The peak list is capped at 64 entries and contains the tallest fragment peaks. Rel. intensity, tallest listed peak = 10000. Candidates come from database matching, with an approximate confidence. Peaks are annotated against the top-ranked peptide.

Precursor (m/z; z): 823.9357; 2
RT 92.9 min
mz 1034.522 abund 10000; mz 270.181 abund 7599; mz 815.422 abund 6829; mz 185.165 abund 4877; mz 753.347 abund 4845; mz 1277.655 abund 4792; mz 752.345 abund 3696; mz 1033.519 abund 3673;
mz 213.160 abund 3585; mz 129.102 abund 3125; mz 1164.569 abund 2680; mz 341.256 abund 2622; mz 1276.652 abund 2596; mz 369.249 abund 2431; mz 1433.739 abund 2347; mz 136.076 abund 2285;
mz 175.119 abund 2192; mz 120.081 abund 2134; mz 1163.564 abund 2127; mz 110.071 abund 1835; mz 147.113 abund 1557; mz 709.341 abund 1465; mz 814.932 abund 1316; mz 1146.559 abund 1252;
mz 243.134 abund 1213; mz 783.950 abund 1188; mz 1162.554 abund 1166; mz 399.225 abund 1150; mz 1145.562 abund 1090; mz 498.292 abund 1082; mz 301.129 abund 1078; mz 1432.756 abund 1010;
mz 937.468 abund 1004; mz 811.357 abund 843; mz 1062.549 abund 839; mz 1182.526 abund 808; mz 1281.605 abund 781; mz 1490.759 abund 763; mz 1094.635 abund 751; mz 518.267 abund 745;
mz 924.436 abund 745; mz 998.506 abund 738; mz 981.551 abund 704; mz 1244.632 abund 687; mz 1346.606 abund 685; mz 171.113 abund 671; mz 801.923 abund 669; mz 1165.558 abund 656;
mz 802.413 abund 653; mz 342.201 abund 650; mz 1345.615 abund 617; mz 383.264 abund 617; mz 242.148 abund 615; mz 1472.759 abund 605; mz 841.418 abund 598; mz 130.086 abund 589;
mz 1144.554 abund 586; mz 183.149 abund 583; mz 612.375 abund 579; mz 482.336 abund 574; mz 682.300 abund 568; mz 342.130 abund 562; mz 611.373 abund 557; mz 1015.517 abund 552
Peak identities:
y1 +R: 175.119
y11: 1277.655
y13 +VN: 1490.759
b8: 981.551
b9 +L: 1094.635
b13: 1472.759
p-H2O 2+: 814.932
p-NH3 2+: 815.422
Rank 1: RVNQAIWLLC[+45.9877]TGAR [probable, 90%]
Mods: methylthio (MMTS) blocking on C10 | Monoisotopic mass: 1645.8545 Da | Intensity explained: 16% | Bond coverage: 5 of 13 | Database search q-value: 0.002 | Protein match: Small ribosomal subunit protein uS7 (Rps5, P24050) | Taxon: Rattus norvegicus | Neutral mass: 1645.857 Da
Probable co-eluting peptide: VIGVLEPLAPEDYTK (2+), giving y1 147.113, b2 213.160, b3 270.181, b4 369.249, b5 482.336, b6 611.373, y6 752.345, y9 1033.519

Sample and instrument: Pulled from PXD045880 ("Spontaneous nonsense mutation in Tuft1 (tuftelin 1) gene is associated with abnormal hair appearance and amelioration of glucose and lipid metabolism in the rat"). Biological source: Rattus norvegicus. Protease: trypsin. Spectra from Orbitrap Exploris 480, fragmentation method HCD.